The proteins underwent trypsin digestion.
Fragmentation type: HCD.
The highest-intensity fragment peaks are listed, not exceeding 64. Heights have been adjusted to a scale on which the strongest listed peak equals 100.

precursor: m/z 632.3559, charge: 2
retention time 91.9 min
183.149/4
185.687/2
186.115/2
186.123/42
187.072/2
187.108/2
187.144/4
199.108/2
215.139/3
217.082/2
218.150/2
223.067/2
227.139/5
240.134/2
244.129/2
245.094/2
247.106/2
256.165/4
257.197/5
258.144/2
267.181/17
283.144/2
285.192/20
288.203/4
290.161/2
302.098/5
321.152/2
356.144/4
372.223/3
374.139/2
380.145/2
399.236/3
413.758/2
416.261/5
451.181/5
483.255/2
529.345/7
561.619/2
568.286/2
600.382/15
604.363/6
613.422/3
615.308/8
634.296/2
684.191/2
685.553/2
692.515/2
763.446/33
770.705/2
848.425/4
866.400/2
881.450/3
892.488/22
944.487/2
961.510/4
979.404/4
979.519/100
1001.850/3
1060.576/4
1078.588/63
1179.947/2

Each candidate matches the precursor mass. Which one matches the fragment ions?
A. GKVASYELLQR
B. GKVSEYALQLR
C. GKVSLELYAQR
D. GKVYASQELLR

Answer: B

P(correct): 0.99
Identified fragments: [(979.52, "y8"), (1078.59, "y9"), (186.12, "b2"), (763.45, "y6"), (892.49, "y7"), (285.19, "b3"), (267.18, "b3-H2O"), (600.38, "y5"), (529.35, "y4"), (257.20, "a3"), (416.26, "y3"), (451.18, "internal SEYA"), (288.20, "y2"), (961.51, "y8-H2O"), (1060.58, "y9-H2O"), (372.22, "b4"), (399.24, "y3-NH3"), (483.26, "b5-H2O"), (187.11, "internal VS"), (380.15, "internal SEY"), (217.08, "internal SE")]